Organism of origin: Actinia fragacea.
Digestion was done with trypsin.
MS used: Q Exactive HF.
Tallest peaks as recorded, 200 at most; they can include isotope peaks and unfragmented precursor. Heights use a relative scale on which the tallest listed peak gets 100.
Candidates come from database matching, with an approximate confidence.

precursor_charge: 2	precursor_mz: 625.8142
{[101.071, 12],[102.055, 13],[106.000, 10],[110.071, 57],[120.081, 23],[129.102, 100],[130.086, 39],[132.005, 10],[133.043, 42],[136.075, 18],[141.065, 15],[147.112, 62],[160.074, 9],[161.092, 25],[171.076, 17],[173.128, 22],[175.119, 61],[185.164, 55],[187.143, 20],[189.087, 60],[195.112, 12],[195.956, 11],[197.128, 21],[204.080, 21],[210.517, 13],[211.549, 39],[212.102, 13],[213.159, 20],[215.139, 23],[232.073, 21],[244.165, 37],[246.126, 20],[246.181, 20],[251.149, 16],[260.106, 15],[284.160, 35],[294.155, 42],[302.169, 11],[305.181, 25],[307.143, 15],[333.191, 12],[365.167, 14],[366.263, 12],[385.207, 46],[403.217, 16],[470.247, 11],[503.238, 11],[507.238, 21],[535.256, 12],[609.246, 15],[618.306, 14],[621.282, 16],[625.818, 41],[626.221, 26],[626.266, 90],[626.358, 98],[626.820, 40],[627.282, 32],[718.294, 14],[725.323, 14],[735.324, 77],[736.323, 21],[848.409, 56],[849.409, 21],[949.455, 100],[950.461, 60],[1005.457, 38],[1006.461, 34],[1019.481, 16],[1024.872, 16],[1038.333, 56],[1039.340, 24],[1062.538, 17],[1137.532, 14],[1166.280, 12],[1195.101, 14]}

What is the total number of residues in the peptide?
The peptide is 12 residues long.

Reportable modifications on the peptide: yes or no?
No, nothing to report.

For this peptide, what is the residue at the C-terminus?
Lysine, K.

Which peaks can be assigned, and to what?
  147.112 y1
  305.181 y3
  507.238 y5
  621.282 y6
  735.324 y7
  848.409 y8
  949.455 y9
  1062.538 y10
  189.087 b2
  302.169 b3
  403.217 b4
  129.102 y1-H2O
  130.086 y1-NH3
  718.294 y7-NH3
  171.076 b2-H2O
  284.160 b3-H2O
  385.207 b4-H2O
  161.092 a2
  736.323 y7 iso1
  849.409 y8 iso1
  950.461 y9 iso1

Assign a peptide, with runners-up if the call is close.
* TSITINNSDTGK (confidence 0.99)